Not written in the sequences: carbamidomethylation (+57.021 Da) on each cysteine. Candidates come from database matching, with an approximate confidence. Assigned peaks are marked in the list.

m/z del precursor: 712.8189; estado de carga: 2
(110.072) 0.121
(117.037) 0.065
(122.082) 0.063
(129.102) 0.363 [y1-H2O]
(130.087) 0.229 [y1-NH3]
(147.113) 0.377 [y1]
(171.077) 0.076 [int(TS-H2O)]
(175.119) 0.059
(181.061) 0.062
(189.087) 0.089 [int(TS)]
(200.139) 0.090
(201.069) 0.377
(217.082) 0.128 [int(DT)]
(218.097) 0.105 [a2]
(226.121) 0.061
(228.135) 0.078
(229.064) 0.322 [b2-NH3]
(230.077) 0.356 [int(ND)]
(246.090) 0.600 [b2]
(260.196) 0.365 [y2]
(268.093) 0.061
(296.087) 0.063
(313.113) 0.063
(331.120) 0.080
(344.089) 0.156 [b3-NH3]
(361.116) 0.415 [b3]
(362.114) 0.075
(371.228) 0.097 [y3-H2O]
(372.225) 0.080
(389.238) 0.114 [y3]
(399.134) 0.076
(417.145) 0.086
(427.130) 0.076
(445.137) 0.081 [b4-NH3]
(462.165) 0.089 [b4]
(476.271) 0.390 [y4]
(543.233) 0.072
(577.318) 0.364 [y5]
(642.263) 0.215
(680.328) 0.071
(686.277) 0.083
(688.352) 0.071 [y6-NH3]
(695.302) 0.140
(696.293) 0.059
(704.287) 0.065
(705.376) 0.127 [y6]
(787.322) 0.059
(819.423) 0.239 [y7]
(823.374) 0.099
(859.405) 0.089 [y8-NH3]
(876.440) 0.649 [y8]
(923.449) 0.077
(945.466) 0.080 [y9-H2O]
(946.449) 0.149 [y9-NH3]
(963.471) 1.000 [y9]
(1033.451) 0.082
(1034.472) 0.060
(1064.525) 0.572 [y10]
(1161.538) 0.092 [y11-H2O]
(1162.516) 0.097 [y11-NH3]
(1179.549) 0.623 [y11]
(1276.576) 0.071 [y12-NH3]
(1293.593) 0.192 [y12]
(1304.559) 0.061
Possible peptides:
1. MNDTSGNQTSELK, 99%
Calculated monoisotopic mass: 1423.6249 Da; Bonds covered: 12 of 12; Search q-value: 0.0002; Precursor neutral mass: 1423.623 Da; Order not fixed by the main ion series: none

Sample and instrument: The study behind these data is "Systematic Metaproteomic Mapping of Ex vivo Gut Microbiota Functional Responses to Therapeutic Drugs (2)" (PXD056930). Experimental condition: organism: human gut metagenome; material: feces (ex vivo cultured gut microbiota). Proteolysis was carried out with trypsin. Instrument = Orbitrap Exploris 480; fragmentation = HCD.